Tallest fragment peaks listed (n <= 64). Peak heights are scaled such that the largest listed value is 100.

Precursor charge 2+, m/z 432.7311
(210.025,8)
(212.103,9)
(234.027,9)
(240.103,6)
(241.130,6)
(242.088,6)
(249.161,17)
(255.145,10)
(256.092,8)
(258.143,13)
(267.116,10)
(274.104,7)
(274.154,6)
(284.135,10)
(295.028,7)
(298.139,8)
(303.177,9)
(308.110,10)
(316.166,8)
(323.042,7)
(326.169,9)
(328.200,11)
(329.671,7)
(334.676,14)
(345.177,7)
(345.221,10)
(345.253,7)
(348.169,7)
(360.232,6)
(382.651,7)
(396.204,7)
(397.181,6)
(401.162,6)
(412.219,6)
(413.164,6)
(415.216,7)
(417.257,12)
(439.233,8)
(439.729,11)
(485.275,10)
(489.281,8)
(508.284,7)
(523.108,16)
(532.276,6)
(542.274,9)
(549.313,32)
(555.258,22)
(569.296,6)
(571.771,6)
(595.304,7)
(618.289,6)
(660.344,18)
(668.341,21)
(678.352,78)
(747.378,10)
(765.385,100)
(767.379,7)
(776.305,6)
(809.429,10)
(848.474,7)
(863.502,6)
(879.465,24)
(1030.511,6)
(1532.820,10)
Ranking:
- VSEGFGLR (highly likely, 95%)
Modified residues: none | Formula: C38H61N11O12 | Calculated monoisotopic mass: 863.4501 Da | Precursor mass error: -2.9 ppm | Share of listed intensity explained: 37% | Bond coverage: 4 of 7 | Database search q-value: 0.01 | Source protein: ATPase expression protein 3 (AEP3, Q12089) | Observed mass: 863.448 Da
Matched peaks:
345.221  y3
549.313  y5
678.352  y6
765.385  y7
328.200  y3-NH3
660.344  y6-H2O
747.378  y7-H2O
298.139  b3-H2O
256.092  int(SEG-H2O)
274.104  int(SEG)

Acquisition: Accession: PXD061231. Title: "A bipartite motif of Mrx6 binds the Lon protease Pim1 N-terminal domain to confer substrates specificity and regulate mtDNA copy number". The specimen is from Saccharomyces cerevisiae. Sample details: material: mitochondria. The proteins underwent trypsin digestion. The peptides were measured on impact II. Note that fragments of known charge are reported as if singly charged.